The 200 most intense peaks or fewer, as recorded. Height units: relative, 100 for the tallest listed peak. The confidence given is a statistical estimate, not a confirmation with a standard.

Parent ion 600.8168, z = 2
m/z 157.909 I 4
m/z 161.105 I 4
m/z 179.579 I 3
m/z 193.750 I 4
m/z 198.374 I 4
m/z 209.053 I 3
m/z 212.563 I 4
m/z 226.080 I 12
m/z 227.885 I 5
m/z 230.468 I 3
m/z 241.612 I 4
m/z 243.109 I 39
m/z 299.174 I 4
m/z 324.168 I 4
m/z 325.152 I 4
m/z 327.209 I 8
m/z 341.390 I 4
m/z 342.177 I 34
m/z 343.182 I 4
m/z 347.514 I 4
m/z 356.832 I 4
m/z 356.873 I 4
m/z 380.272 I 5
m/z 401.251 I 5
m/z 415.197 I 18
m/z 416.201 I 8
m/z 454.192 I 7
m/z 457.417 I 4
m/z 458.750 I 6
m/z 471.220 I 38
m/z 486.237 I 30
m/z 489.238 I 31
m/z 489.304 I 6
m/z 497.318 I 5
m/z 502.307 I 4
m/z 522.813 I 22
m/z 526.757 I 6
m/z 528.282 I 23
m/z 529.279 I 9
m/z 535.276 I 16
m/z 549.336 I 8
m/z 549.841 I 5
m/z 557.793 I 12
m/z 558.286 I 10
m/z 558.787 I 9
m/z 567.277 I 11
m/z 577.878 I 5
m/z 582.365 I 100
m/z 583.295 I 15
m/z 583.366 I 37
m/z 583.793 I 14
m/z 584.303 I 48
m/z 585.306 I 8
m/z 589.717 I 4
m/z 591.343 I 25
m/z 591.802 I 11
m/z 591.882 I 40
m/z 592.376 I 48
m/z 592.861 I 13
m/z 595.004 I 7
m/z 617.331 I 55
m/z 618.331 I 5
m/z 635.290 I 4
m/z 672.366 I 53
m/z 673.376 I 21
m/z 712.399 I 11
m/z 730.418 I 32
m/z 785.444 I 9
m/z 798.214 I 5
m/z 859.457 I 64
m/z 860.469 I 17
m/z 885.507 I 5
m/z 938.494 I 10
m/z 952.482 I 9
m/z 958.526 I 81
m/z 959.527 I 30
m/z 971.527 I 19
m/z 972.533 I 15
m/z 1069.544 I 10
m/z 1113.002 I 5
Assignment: NQVEIKPEMI 0.99
Molecular formula: C52H89N13O17S
Matched intensity: 46%
Cleavages seen: 7 of 9
From protein: Small ribosomal subunit protein uS19 (RPS15, P62841)
Organism: Homo sapiens
Measured neutral mass: 1199.619 Da
Labelled peaks: y4 at 489.238, y5 +K at 617.331, y6 +I at 730.418, y7 +E at 859.457, y8 +V at 958.526, b2 +NQ at 243.109, b3 +V at 342.177, b4 +E at 471.220, b5 +I at 584.303, b6 +K at 712.399, b8 +PE at 938.494, b9 +M at 1069.544, b9++ at 535.276, b2-NH3 at 226.080, b3-H2O at 324.168, b3-NH3 at 325.152, b4-NH3 at 454.192, b5-NH3 at 567.277, b9-NH3++ at 526.757, internal KPEM at 486.237, b3 iso1 at 343.182, b5 iso1 at 585.306, y5 iso1 at 618.331, y8 iso1 at 959.527

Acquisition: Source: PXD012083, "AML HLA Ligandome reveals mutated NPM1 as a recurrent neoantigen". The sample material stems from Homo sapiens. Sample details: material: peripheral blood mononuclear cells; clinical group: acute myeloid leukemia; extract: HLA-bound peptides (immunoprecipitation). A protease was not used on the sample before the peptides were measured. The spectra were recorded with CID fragmentation.